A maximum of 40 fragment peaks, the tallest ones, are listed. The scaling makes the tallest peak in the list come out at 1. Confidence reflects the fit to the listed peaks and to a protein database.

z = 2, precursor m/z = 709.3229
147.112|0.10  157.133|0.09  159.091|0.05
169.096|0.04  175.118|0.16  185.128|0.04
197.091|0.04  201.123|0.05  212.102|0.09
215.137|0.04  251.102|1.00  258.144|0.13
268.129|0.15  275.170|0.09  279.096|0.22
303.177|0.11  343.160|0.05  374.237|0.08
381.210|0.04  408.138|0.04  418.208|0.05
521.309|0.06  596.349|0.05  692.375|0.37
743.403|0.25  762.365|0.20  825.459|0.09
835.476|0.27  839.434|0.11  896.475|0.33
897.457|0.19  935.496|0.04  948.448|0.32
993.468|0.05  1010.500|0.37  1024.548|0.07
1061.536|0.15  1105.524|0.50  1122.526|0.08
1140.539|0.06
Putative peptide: DYENGFGNFVQK - 99%
Mods: none; Chemical formula: C64H88N16O21; Monoisotopic mass: 1416.6310 Da; Precursor error: +0.2 ppm; Intensity explained: 44%; Cleavages seen: 8 of 11; From protein: Fibrinogen-like protein 1 (FGL1, Q08830); Protein positions: 139-150; Organism: Homo sapiens; Neutral mass: 1416.631 Da
Fragment assignments:
147.112  y1
251.102  a2
258.144  y2-NH3
275.170  y2
279.096  b2
374.237  y3
408.138  b3
418.208  int(GNFV)
521.309  y4
692.375  y6
839.434  y7
993.468  y9-NH3
1010.500  y9
1122.526  y10-NH3

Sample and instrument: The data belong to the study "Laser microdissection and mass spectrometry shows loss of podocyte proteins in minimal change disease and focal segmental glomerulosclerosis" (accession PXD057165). The sample comes from Homo sapiens. Sample details: material: kidney glomeruli (laser-microdissected, FFPE biopsy); clinical group: membranous nephropathy. enzyme=trypsin. These spectra were measured on Q Exactive.